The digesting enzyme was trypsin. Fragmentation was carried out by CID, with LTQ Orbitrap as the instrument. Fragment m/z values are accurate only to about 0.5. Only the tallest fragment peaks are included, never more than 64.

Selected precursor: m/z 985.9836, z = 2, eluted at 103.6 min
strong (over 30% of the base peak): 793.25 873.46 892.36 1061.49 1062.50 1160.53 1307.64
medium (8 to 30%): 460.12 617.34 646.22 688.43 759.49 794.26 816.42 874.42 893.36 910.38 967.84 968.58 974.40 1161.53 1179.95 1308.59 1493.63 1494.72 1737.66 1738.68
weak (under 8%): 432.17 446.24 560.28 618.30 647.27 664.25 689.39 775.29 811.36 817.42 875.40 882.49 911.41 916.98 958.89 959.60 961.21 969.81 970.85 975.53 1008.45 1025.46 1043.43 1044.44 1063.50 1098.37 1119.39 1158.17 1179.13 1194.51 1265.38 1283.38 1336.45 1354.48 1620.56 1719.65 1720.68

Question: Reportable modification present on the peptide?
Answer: No modifications to list.

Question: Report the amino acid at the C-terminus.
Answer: Lysine, written K.

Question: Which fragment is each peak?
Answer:
446.24  y4
560.28  y5 +N
617.34  y6 +G
688.43  y7 +A
759.49  y8 +A
816.42  y9 +G
873.46  y10 +G
974.40  y11 +T
1061.49  y12 +S
1160.53  y13 +V
1307.64  y14 +F
1493.63  y15 +W
664.25  b6
811.36  b7 +F
910.38  b8 +V
1098.37  b10 +ST
1283.38  b13 +GGA
1354.48  b14 +A
1737.66  b18
1043.43  y12-H2O
1044.44  y12-NH3
460.12  b5-H2O
646.22  b6-H2O
793.25  b7-H2O
892.36  b8-H2O
1194.51  b12-H2O
1336.45  b14-H2O
882.49  a8
618.30  y6+i
647.27  b6-H2O+i
689.39  y7+i
794.26  b7-H2O+i
817.42  y9+i
874.42  y10+i
893.36  b8-H2O+i
911.41  b8+i
975.53  y11+i
1062.50  y12+i
1161.53  y13+i
1308.59  y14+i
1494.72  y15+i
1738.68  b18+i

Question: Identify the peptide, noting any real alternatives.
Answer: {"EGSGFWFVSTGGAAGNLVSK": 0.99}

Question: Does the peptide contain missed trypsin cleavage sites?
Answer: No missed cleavages.

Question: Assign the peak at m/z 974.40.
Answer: At m/z 974.40 the ion is y11, which denotes the last 11 residues (TGGAAGNLVSK), charge 1+.

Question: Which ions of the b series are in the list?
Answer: b6, b7, b8, b10, b13, b14 and b18.

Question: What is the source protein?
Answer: Uncharacterized protein (KIW84_051073, A0A9D5ADD6, Pisum sativum), residues 119 to 138.